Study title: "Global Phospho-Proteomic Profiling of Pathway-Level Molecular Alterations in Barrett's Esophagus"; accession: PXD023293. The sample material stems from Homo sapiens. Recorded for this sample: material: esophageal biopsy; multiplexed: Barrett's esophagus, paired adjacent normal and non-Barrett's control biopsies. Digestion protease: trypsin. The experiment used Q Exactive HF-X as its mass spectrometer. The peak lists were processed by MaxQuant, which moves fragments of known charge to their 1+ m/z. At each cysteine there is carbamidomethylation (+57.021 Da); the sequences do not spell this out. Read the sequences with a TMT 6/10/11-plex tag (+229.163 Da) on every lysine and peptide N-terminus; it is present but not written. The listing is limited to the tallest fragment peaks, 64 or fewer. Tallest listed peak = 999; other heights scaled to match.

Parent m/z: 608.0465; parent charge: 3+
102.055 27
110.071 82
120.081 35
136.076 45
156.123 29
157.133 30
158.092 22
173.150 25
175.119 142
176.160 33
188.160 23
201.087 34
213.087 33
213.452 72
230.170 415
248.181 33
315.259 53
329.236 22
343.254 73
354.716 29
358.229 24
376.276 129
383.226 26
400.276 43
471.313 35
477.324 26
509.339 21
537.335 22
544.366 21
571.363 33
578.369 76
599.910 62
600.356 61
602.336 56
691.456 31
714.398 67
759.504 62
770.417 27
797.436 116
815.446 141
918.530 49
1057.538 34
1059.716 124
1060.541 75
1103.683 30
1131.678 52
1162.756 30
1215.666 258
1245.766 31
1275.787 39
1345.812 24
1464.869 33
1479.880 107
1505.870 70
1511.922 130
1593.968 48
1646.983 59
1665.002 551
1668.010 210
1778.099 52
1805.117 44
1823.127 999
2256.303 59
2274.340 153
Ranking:
1) LSTENKITTK - 0.90
Modifications: only the fixed ones; Matched intensity: 19%; Bond coverage: 6 of 9; Source protein: Condensin complex subunit 2 (NCAPH, Q15003); Measured neutral mass: 1821.118 Da; Order not shown by the fragments: S2-E4, N5-K6
Ions assigned: 230.17 whole tag; 376.28 y1; 1479.88 y9; 578.37 y3; 343.25 b1; 315.26 a1; 1131.68 b6; 691.46 y4; 1162.76 y6; 1103.68 a6; 102.06 imm. E; 477.32 y2; 1345.81 b8